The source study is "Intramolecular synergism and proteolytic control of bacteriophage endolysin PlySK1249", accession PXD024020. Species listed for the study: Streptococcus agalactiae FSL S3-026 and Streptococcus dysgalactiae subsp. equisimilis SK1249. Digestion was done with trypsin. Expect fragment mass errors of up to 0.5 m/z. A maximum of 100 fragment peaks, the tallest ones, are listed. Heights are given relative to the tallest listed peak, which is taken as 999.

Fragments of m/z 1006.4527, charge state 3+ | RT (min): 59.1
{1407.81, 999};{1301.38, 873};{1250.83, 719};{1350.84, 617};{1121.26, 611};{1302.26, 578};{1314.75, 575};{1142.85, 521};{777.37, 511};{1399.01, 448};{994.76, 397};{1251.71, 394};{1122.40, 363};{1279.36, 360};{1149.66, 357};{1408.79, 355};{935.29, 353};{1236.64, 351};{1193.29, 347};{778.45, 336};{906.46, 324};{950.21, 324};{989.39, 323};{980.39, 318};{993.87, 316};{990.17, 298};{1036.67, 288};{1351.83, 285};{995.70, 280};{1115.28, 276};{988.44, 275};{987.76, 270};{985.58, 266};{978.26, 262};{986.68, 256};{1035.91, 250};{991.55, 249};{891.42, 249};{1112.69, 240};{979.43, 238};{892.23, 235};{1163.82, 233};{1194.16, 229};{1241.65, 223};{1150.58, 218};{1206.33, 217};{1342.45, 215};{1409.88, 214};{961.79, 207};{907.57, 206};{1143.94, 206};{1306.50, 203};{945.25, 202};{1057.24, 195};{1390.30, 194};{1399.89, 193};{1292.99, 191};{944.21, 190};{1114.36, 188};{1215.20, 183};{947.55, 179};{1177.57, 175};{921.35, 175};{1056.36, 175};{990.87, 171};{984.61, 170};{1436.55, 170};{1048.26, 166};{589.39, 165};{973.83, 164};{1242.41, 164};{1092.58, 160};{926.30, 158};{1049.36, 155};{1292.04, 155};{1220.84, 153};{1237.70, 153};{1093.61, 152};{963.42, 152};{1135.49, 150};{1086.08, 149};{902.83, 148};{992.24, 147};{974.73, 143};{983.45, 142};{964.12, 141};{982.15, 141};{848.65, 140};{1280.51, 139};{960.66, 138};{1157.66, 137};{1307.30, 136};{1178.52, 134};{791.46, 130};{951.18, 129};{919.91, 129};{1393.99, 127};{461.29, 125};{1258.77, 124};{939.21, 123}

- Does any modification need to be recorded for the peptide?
  Yes, list oxidation on M3.

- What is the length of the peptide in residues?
  28 residues.

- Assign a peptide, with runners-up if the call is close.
  VAM[Oxidation]VTDTGGVDDKSFNQSGWEGMQAWGK, 0.99

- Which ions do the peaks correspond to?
  1407.81 → b26^2
1301.38 → y24^2
1250.83 → y23^2
1350.84 → y25^2
1121.26 → b21^2
1314.75 → b25^2
1142.85 → y21^2
777.37 → y7
1279.36 → b24^2
1149.66 → y10 or b22^2
935.29 → b18^2
1236.64 → y11
1193.29 → y22^2
906.46 → y8
950.21 → y26^3
1035.91 → y18^2
891.42 → b17^2
907.57 → y8 isotope
1114.36 → y20^2
1215.20 → b23^2
947.55 → b10
1177.57 → b12
589.39 → y5
1092.58 → y9
1237.70 → y11 isotope
963.42 → b19^2
1178.52 → b12 isotope
791.46 → b8
461.29 → y4

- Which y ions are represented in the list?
  y4, y5, y7, y8, y9, y11, y18, y20, y21, y22, y23, y24, y25 and y26.

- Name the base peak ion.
  The annotation at m/z 1407.81 is b26^2, which stands for the first 26 residues (VAMVTDTGGVDDKSFNQSGWEGMQAW), charge 2+.